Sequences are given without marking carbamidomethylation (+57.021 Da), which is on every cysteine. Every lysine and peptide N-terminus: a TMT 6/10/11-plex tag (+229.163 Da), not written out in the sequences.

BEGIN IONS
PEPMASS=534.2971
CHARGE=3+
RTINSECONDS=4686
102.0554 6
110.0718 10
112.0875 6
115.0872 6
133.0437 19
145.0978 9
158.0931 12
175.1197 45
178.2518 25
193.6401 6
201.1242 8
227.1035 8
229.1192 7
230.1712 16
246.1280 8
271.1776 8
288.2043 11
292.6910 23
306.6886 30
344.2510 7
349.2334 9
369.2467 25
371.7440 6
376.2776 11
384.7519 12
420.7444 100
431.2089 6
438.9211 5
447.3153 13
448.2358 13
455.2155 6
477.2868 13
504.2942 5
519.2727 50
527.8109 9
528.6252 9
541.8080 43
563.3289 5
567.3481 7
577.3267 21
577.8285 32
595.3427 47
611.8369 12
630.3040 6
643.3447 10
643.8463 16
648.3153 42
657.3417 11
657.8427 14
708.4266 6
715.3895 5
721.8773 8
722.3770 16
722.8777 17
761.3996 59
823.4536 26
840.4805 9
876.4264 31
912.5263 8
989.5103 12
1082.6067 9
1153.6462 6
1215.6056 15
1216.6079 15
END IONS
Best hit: RPEIDLEACIR - 0.99
Chemical formula: C65[13C]4H118N19[15N]O21S
Error: +5.6 ppm
Intensity explained: 70%
Backbone bonds with an ion: 9 of 10
From protein: 4Fe-4S ferredoxin-type domain-containing protein (Dhaf_0829, B8FX06)
Observed mass: 1599.869 Da
What each peak is:
y1: 175.1197
y2: 288.2043
y3: 448.2358
y4: 519.2727
y5: 648.3153
y6: 761.3996
y7: 876.4264
y8: 989.5103
y10: 1215.6056
b1²⁺: 193.6401
b3²⁺: 306.6886
b5: 840.4805
b5²⁺: 420.7444
b6²⁺: 477.2868
b7: 1082.6067
b7²⁺: 541.8080
b8: 1153.6462
b8²⁺: 577.3267
b9²⁺: 657.3417
y1-NH3: 158.0931
y2-NH3: 271.1776
y3-NH3: 431.2089
y5-H2O: 630.3040
b3-NH3: 595.3427
b4-NH3: 708.4266
b5-NH3: 823.4536
parent-NH3³⁺: 528.6252
int. ID-CO: 201.1242
int. PE: 227.1035
int. ID: 229.1192
int. PEID: 455.2155
imm. E: 102.0554
imm. R-NH3: 112.0875
imm. C(cam): 133.0437
cleaved tag: 230.1712
b9²⁺+i: 657.8427
y10+i: 1216.6079

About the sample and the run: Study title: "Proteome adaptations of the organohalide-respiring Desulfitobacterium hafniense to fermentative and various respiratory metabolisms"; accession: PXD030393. The sample originates from Desulfitobacterium hafniense DCB-2. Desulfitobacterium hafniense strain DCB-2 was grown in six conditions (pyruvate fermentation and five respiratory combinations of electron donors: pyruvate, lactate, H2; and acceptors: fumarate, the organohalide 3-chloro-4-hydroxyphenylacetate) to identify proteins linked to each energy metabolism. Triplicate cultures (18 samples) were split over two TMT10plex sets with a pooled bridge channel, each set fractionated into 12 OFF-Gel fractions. The sample: strain: DCB-2; material: cells; extract: OFF-Gel peptide fraction; fraction: 03. Cleavage enzyme: trypsin. Instrument: Orbitrap Fusion Lumos; fragmentation: HCD.